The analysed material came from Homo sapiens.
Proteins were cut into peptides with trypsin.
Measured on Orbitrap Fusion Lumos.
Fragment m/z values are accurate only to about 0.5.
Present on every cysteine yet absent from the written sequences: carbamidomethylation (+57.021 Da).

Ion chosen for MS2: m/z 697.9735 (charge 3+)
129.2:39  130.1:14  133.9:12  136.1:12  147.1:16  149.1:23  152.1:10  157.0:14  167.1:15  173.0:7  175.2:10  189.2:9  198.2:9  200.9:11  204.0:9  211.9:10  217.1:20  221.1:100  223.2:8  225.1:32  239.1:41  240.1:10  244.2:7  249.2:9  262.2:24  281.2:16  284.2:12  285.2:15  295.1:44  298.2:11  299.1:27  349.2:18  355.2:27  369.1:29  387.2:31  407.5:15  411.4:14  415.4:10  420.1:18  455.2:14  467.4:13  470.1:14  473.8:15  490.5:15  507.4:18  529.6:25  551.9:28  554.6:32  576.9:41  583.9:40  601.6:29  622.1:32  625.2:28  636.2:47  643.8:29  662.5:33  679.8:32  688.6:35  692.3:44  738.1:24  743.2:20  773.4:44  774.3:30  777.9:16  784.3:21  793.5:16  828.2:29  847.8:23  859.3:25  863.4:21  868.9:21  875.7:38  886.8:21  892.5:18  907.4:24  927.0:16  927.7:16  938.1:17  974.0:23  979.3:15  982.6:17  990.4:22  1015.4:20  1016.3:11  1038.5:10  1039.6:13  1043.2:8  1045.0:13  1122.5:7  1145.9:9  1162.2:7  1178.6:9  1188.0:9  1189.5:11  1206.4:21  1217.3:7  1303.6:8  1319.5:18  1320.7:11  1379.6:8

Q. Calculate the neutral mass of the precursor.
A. Neutral mass: 2090.899 Da; formula: (m/z − 1.00728) × 3.

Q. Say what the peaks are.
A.
* 147.1 = y1
* 262.2 = y2
* 349.2 = y3
* 175.2 = y3^2
* 420.1 = y4
* 507.4 = y5
* 636.2 = y6
* 773.4 = y7
* 387.2 = y7^2
* 1015.4 = y9
* 551.9 = y10^2
* 1217.3 = y11
* 875.7 = y16^2
* 982.6 = y18^2
* 285.2 = b2
* 990.4 = b9
* 1206.4 = b11
* 1319.5 = b12
* 793.5 = b14^2
* 129.2 = y1-H2O
* 244.2 = y2-H2O
* 692.3 = prec-H2O^3
* 1016.3 = y9 13C
* 1320.7 = b12 13C

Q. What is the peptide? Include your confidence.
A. QRGSETDTDSEIHESASDK (prob. 99%)